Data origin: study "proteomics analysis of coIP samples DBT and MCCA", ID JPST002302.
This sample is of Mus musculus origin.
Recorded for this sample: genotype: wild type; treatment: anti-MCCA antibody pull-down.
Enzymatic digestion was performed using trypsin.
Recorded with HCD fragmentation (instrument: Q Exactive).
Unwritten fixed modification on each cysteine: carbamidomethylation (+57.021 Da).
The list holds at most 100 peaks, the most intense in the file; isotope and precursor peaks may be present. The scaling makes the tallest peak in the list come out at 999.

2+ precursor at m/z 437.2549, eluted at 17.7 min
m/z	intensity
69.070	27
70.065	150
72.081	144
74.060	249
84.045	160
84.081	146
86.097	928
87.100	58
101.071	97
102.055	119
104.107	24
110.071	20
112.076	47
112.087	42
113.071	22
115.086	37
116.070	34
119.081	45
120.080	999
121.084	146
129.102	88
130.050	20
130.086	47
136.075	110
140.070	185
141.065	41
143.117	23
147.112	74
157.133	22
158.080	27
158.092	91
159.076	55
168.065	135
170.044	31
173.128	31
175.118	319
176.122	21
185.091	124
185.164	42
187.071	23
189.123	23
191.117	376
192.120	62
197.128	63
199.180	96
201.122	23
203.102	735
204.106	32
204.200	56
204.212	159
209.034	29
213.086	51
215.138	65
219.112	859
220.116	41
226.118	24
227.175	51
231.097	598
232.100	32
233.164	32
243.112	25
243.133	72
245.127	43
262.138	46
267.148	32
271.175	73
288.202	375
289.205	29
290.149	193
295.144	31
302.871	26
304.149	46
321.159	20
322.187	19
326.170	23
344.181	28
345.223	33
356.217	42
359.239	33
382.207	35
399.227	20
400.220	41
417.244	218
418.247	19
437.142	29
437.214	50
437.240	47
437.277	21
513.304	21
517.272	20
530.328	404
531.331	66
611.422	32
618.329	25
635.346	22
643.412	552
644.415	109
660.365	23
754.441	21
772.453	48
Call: TEIIELR (very high, 99%)
Modified residues: none; Monoisotopic mass: 872.4967 Da; Mass error: -1.7 ppm; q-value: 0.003; Peptide ends: one end was not made by the enzyme
Annotated peaks:
74.060	a1
84.045	imm(E-H2O)
86.097	imm(L/I)
87.100	imm(L/I)+i
102.055	imm(E)
112.087	imm(R-NH3)
158.092	y1-NH3
175.118	y1
176.122	y1+i
199.180	internal II-CO
203.102	a2
204.106	a2+i
213.086	b2-H2O
215.138	internal EI-CO
227.175	internal II
231.097	b2
232.100	b2+i
243.133	internal EI
271.175	y2-NH3
288.202	y2
289.205	y2+i
326.170	b3-H2O
344.181	b3
356.217	internal EII
400.220	y3-NH3
417.244	y3
418.247	y3+i
513.304	y4-NH3
530.328	y4
531.331	y4+i
643.412	y5
644.415	y5+i
754.441	y6-H2O
772.453	y6